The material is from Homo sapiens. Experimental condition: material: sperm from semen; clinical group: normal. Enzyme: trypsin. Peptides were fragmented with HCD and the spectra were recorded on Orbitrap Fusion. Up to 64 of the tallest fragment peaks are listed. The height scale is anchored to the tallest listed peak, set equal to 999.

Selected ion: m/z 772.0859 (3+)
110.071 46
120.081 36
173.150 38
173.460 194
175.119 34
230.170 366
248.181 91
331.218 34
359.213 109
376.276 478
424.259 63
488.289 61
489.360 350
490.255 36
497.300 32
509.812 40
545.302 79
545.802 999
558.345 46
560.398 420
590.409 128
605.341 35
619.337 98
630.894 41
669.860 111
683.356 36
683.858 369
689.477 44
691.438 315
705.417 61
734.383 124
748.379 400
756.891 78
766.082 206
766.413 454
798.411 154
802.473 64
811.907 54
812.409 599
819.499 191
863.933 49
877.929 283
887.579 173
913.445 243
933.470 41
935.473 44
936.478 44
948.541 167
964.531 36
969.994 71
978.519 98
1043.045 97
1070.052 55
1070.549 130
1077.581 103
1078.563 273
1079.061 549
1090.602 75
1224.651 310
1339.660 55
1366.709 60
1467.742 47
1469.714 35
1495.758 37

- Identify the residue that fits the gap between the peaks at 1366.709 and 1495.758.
  Gap 129.049: glutamate (E), residue mass 129.043.

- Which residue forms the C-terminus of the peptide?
  It is lysine (K).

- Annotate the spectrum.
  545.802 [b5(2+)], 812.409 [b9(2+)], 376.276 [y1], 766.413 [parent-17(3+)], 560.398 [y3], 748.379 [b8(2+)], 683.858 [b7(2+)], 230.170 [intact tag], 489.360 [y2], 691.438 [y4], 1224.651 [y8], 877.929 [b10(2+)], 913.445 [b11(2+)], 766.082 [parent-18(3+)], 819.499 [y5], 948.541 [y6], 359.213 [b1], 1077.581 [y7], 978.519 [y12(2+)], 619.337 [b6(2+)], 1090.602 [b5], 969.994 [b12(2+)], 802.473 [y5-17], 424.259 [b3(2+)], 488.289 [b4(2+)], 1366.709 [b7], 1467.742 [y10], 1495.758 [b8], 490.255 [b2], 120.081 [imm(F)], 331.218 [a1]

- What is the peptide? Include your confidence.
  (tmt)-EMK(tmt)QDFEEQMALK(tmt)
Estimated confidence: very strong, 99%
Also possible: none close

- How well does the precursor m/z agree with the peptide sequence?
  The calculated m/z comes out at 772.0845, for an error of +1.8 ppm.

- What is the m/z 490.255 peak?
  m/z 490.255 is labelled b2, which refers to the first 2 residues (EM), charge 1+.

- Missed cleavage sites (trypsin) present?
  1 skipped, after K3.